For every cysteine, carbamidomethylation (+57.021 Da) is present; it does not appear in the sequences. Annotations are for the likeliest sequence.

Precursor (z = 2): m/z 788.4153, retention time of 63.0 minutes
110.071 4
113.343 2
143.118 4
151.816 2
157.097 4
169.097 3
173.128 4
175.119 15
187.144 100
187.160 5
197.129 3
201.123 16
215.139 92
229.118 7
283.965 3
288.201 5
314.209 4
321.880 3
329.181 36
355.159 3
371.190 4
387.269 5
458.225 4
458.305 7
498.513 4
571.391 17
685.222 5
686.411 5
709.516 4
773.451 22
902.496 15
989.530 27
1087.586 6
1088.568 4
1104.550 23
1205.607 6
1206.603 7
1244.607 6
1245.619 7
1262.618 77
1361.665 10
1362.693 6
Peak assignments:
mz,ion
175.119,y1 +R
288.201,y2 +I
387.269,y3 +V
458.305,y4 +A
571.391,y5 +L
686.411,y6 +D
773.451,y7 +S
902.496,y8 +E
989.530,y9 +S
1104.550,y10 +D
1205.607,y11 +T
1262.618,y12 +G
1361.665,y13 +V
215.139,b2 +TL
314.209,b3 +V
1244.607,y12-18
1245.619,y12-17
197.129,b2-18
187.144,a2
157.097,internal VG
201.123,internal DL-28
229.118,internal DL
1206.603,y11 isotope
Leading candidate: TLVGTDSESDLAVIR
Conf.: 0.99
Modified residues: none
Intensity explained: 82%
Backbone bonds with an ion: 13 of 14
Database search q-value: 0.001
Neutral mass: 1574.816 Da
Specificity: one end was not made by the enzyme
Order not fixed by the main ion series: T1-L2

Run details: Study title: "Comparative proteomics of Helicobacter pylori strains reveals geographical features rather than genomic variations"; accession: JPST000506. Sample details: organism: Helicobacter pylori. Protease: trypsin.